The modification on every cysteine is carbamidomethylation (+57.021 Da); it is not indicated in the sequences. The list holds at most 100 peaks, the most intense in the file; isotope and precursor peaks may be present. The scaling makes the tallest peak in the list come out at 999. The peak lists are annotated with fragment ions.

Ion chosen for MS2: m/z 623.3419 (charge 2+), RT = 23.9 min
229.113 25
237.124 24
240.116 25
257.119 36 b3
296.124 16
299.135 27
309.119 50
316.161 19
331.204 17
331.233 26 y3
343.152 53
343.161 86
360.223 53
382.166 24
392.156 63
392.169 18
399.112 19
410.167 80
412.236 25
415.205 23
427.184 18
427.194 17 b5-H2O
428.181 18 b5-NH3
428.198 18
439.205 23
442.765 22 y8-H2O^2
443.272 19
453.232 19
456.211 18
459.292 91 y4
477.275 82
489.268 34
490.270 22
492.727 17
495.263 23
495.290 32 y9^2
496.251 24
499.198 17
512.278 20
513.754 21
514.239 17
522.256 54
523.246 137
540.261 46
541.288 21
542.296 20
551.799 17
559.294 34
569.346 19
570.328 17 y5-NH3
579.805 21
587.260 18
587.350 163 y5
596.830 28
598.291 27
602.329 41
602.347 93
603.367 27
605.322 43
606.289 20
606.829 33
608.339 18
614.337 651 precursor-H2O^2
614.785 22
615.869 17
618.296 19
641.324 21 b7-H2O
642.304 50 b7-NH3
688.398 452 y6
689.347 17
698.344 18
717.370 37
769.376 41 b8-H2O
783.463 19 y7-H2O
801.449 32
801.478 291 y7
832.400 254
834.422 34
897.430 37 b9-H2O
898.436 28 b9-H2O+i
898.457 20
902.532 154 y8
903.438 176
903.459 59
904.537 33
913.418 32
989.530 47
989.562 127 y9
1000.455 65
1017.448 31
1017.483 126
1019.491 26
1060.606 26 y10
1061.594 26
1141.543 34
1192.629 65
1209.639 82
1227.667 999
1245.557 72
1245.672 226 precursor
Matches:
1. QGASTLTQQLAK (almost certain, 99%)
Mods: none; Chemical formula: C52H92N16O19; Calculated monoisotopic mass: 1244.6725 Da; Error: -2.6 ppm; Cleavages seen: 8 of 11; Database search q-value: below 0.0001; Protein match: Multimodular transpeptidase-transglycosylase PbpC (pbpC, A0A0H3CES2); Protein positions: 201-212

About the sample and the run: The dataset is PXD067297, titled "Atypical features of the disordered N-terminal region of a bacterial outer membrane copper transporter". Origin (species): Caulobacter vibrioides NA1000. Sample conditions: strain: NA1000; medium: PYE. Protease: trypsin. What were the spectra measured on? timsTOF Pro.